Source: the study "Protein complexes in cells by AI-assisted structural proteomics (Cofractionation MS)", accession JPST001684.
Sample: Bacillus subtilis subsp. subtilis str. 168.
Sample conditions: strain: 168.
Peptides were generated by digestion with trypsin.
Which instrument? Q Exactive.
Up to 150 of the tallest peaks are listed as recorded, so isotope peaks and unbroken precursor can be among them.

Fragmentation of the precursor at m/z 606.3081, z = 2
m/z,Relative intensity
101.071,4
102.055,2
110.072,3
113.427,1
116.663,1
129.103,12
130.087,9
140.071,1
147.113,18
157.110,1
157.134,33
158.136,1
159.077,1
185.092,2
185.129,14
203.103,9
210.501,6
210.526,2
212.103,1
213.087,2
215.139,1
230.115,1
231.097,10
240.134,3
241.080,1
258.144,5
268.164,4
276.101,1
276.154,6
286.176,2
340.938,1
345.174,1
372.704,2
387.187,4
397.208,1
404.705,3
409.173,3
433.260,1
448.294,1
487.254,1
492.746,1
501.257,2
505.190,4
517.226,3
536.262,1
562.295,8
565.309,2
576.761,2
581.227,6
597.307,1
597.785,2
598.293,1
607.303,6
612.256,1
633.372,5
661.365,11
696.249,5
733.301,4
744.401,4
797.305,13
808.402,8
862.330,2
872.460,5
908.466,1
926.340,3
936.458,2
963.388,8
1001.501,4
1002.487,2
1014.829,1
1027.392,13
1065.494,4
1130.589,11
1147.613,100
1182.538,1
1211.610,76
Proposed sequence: RLYEVM[Oxidation]QEK (99%)
Calculated mass: 1210.6016 Da | Protein's organism: Bacillus subtilis | Precursor neutral mass: 1210.602 Da
Marked peaks: 147.113: y1, 276.154: y2, 433.260: b3, 562.295: b4, 661.365: b5, 808.402: b6, 404.705: b6 2+, 936.458: b7, 1065.494: b8, 129.103: y1-H2O, 130.087: y1-NH3, 258.144: y2-H2O, 387.187: y3-NH3, 744.401: b6-CH4SO, 872.460: b7-CH4SO, 1001.501: b8-CH4SO, 633.372: a5, 908.466: a7, 597.307: precursor-H2O 2+, 597.785: precursor-NH3 2+, 1211.610: precursor, 101.071: immonium Q, 102.055: immonium E